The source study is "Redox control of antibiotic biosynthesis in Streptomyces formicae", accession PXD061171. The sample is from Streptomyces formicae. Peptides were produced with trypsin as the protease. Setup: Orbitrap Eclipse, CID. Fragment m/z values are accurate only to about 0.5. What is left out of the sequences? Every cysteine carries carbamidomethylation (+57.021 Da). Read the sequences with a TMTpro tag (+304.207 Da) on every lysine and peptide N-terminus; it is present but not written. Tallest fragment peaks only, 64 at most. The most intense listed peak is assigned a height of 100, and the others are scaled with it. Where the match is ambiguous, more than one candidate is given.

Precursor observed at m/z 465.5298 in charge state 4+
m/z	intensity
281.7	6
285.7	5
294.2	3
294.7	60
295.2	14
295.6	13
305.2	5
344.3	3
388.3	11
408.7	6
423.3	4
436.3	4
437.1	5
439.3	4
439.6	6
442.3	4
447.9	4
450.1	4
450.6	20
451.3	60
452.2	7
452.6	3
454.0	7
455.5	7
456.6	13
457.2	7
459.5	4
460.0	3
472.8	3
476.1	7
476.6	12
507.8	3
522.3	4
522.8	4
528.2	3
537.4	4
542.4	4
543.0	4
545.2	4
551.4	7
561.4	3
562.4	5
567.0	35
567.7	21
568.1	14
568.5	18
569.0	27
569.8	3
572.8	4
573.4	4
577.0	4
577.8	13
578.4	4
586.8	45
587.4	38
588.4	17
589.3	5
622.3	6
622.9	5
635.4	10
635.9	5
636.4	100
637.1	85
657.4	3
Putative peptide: REPEVVSAVHK (prob. 0.99)
Elemental formula: C70[13C]14H141N19[15N]4O23; Monoisotopic mass: 1858.0922 Da; Error: -1.1 ppm; Cleavages seen: 3 of 10; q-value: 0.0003; Source protein: Chorismate dehydratase (mqnA, A0A291QDT4)
What each peak is: 294.7: y2(2+); 451.3: y1; 452.2: y1+i; 577.8: b8-18(2+) or y8-18(2+); 586.8: y8(2+) or b8(2+); 635.4: y9(2+); 636.4: b9(2+)